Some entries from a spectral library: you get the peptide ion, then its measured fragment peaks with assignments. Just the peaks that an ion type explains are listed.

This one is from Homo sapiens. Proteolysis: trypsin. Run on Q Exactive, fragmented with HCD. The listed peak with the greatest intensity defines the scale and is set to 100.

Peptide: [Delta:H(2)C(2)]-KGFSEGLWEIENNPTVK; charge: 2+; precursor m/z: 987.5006
444.282 / 100.00 (y(4))
978.992 / 61.18 (prec-17^2)
1229.616 / 51.31 (y(10))
745.388 / 50.73 (b(7))
129.102 / 43.73 (y(1)-18)
1060.510 / 42.13 (b(9))
1043.530 / 39.97 (y(9))
1530.723 / 39.55 (b(13))
147.113 / 38.27 (y(1))
1399.718 / 37.51 (y(12))
1173.590 / 36.86 (b(10))
155.118 / 34.72 (b(1))
801.410 / 32.63 (y(7))
246.181 / 30.61 (y(2))
914.492 / 30.08 (y(8))
672.368 / 27.72 (y(6))
575.283 / 27.70 (b(5))
931.467 / 27.11 (b(8))
978.498 / 26.29 (prec-18^2)
181.097 / 24.78 (int PT-18)
1302.638 / 24.22 (b(11))
765.865 / 20.71 (b(13)^2)
359.207 / 19.90 (b(3))
1416.678 / 18.19 (b(12))
717.393 / 17.48 (a(7))
1513.690 / 16.23 (b(13)-17)
120.081 / 15.45 (immonium F)
130.086 / 14.40 (y(1)-17)
426.271 / 14.33 (y(4)-18)
1615.798 / 13.22 (y(14))
557.272 / 13.12 (b(5)-18)
171.113 / 12.91 (int GL)
199.108 / 12.72 (int PT)
727.377 / 10.17 (b(7)-18)
428.229 / 9.70 (b(4)-18)
1528.770 / 9.54 (y(13))
632.305 / 9.40 (b(6))
127.123 / 9.35 (a(1))
1342.708 / 9.27 (y(11))
212.138 / 8.80 (b(2))
1155.583 / 8.01 (b(10)-18)
347.230 / 7.68 (y(3))
159.092 / 7.57 (immonium W)
913.453 / 7.24 (b(8)-18)
446.240 / 7.12 (b(4))
Assignment confidence: 0.85

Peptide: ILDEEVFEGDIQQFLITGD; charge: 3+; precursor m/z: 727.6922
191.066 / 100.00 (y(2))
120.081 / 99.27 (immonium F)
134.045 / 92.82 (y(1))
292.114 / 70.46 (y(3))
699.358 / 33.94 (b(6))
199.180 / 28.54 (a(2))
374.119 / 22.90 (int DEE)
1147.521 / 19.17 (b(10))
173.056 / 18.46 (y(2)-18)
473.190 / 17.75 (int DEEV)
487.205 / 17.29 (int LDEE)
358.163 / 14.89 (int LDE)
600.293 / 14.10 (b(5))
227.175 / 14.06 (b(2))
342.203 / 13.70 (b(3))
846.431 / 13.29 (b(7))
975.471 / 12.61 (b(8))
389.219 / 11.83 (int QFL)
1260.610 / 9.54 (b(11))
449.166 / 9.47 (int FEGD)
370.208 / 5.49 (int IQQ)
Assignment confidence: 0.99